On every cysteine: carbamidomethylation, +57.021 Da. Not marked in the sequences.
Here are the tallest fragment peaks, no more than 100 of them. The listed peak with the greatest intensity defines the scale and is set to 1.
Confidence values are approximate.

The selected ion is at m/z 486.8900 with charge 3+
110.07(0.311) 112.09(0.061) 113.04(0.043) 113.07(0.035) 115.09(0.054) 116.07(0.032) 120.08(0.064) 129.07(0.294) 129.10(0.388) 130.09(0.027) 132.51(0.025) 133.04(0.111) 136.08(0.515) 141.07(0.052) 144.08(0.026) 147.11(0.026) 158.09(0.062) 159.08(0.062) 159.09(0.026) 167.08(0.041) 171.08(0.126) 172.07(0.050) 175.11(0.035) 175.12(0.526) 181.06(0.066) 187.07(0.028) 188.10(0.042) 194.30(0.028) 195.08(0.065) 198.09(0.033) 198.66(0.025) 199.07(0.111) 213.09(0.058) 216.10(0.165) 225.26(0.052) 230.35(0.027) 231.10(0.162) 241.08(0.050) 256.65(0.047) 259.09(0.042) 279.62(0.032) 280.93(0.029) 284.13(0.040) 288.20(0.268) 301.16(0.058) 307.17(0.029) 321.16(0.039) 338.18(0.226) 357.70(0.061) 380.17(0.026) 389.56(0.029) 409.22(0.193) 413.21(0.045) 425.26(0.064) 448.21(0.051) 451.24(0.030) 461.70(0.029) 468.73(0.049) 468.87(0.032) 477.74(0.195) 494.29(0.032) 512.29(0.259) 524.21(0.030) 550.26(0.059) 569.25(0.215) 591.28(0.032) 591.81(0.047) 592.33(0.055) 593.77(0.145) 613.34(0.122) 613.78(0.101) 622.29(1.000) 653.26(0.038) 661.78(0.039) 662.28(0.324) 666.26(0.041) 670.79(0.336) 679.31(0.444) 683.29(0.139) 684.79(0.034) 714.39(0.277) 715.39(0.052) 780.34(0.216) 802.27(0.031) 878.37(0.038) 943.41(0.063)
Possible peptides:
  TNGSRYPNCAYR, 0.99
PTMs: only the fixed ones | Molecular formula: C60H91N21O20S | Precursor mass error: +0.8 ppm | Matched intensity: 49% | Cleavages seen: 10 of 11 | Measured neutral mass: 1457.648 Da | Order not shown by the fragments: T1-N2
Marked peaks:
622.29 y10^2
175.12 y1
136.08 Y immonium
670.79 y11-NH3^2
662.28 b6-NH3
338.18 y2
780.34 y6
569.25 y4
409.22 y3
216.10 b2
593.77 y9^2
683.29 y5
199.07 b2-NH3
133.04 C(cam) immonium
943.41 y7
158.09 y1-NH3
112.09 R-NH3 immonium
550.26 y8^2
301.16 internal-GSR
172.07 internal-NG
188.10 a2
666.26 y5-NH3
321.16 y2-NH3
198.09 b2-H2O
144.08 internal-NG-CO

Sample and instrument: Sample source (organism): Homo sapiens. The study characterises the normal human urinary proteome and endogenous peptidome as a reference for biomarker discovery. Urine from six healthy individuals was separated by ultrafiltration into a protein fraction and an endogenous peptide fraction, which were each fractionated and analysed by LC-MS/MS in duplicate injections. Conditions of this sample: material: urine; clinical group: healthy; extract: protein fraction (ultrafiltration retentate, digested); fraction: fraction 7-9; method: LC-MS/MS, Q Exactive. MS2 fragmentation method: HCD.